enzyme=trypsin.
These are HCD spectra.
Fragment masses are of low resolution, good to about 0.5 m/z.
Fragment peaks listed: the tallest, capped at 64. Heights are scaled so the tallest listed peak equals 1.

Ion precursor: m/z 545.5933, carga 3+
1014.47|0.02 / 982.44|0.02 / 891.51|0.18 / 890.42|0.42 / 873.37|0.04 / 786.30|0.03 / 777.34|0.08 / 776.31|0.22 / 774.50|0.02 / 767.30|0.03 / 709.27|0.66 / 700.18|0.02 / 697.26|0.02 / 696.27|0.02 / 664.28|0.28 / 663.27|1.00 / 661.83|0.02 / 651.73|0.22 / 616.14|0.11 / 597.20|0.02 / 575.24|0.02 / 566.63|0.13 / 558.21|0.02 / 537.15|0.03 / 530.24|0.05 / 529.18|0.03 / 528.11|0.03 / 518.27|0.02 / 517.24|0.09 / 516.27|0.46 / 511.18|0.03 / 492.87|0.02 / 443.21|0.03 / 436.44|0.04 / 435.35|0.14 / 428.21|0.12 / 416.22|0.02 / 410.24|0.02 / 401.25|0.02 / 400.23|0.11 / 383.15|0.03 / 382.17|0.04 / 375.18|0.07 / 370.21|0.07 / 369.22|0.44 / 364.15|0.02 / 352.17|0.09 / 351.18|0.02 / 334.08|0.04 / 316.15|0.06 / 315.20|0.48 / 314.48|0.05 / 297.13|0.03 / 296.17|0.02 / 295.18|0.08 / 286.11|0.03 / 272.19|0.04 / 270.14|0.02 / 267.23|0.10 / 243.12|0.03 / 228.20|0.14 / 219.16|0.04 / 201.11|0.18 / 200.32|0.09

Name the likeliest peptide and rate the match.
SMDAVFDRYDIFR
Probability correct: 99%

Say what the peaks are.
b2-H2O: 201.11
b2: 219.16
b3: 334.08
y3 or y6²⁺: 435.35
y7²⁺: 492.87
y8²⁺: 566.63
y9²⁺: 616.14
y10²⁺: 651.73
y11²⁺: 709.27
y12²⁺: 774.50

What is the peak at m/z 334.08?
What appears at m/z 334.08 is b3, namely the first 3 residues (SMD), charge 1+.

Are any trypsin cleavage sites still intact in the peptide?
The count is 1, after R8.

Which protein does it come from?
Plipastatin synthase subunit C (ppsC, P39847), residues 53 to 65.